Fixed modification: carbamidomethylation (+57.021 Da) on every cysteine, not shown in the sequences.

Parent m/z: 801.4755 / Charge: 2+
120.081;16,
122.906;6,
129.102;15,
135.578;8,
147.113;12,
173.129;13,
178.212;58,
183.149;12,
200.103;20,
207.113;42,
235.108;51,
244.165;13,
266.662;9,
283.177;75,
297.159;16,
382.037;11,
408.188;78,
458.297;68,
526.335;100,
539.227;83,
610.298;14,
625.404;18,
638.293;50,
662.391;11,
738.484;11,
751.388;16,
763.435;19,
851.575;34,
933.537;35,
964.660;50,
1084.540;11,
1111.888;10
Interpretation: [Gln->pyro-Glu]-QPAQMVLLIVPGKPK
Match probability: 0.99
Modified residues: cyclisation to pyroglutamate on the N-terminus | Formula: C75H128N18O18S | Monoisotopic mass: 1600.9375 Da | Share of listed intensity explained: 60% | Bond coverage: 9 of 14 | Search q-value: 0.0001 | Protein: Proline-, glutamic acid- and leucine-rich protein 1-like isoform X1 (LOC113497688, A0A7E5VXV9) | Protein's organism: Trichoplusia ni | Measured neutral mass: 1600.936 Da | Residues the ladder does not order: Q1-Q4, P11-K13
Explained peaks: y1-18 = 129.102; y1 = 147.113; AQ internal = 200.103; y2 = 244.165; PGK internal = 283.177; b4 = 408.188; y5 = 526.335; b5 = 539.227; a6 = 610.298; y6 = 625.404; b6 = 638.293; y7 = 738.484; b7 = 751.388; y8 = 851.575; y9 = 964.660

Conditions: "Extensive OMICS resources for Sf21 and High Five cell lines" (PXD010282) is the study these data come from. The study covers Spodoptera frugiperda and Trichoplusia ni. The sample: strain: High Five; material: cells; extract: tryptic peptides, high pH reversed-phase prefractionated; method: MaxQuant Andromeda peak list, HCD FTMS. Cleaved with trypsin. Charge deconvolution was applied to those fragments whose charge was readable.